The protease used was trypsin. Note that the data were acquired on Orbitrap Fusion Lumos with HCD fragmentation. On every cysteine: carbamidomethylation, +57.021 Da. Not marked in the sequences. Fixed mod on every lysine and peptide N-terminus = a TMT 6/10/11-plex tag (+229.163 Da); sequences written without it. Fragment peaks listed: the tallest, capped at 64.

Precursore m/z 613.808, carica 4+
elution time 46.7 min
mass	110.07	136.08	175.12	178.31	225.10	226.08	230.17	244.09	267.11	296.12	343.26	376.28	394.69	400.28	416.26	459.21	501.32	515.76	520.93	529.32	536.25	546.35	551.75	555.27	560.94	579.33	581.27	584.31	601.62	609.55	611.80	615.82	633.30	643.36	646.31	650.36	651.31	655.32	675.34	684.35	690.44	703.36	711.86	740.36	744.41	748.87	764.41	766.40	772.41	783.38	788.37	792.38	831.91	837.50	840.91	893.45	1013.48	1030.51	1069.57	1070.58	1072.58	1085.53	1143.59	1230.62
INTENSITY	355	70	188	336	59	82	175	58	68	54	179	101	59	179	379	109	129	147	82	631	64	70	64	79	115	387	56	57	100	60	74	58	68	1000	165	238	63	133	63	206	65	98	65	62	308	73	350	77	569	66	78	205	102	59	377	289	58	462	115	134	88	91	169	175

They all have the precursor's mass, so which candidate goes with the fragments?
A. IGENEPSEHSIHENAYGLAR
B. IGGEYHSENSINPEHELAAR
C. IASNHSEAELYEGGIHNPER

Choice A (IGENEPSEHSIHENAYGLAR). b and y ions with a match: 26 for A, 4 for B and 4 for C.

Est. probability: 99%
Matched peaks:
110.07  imm H
136.08  imm Y
175.12  y1
225.10  internal HS
226.08  internal EN-H2O
230.17  cleaved tag
244.09  internal EN
267.11  internal EH
343.26  b1
400.28  b2
416.26  y4
501.32  a3
515.76  y9++
529.32  b3
560.94  y15+++
579.33  y5
601.62  b14+++
609.55  precursor-NH3++++
611.80  b9++
615.82  y11++
643.36  b4
646.31  b10-H2O++
650.36  y6
651.31  internal PSEHSI
655.32  b10++
675.34  y12-H2O++
684.35  y12++
711.86  b11++
744.41  a5
748.87  y13++
764.41  y7
772.41  b5
783.38  y14-H2O++
792.38  y14++
831.91  y15-H2O++
840.91  y15++
893.45  y8
1013.48  y9-NH3
1030.51  y9
1085.53  b8
1143.59  y10
1230.62  y11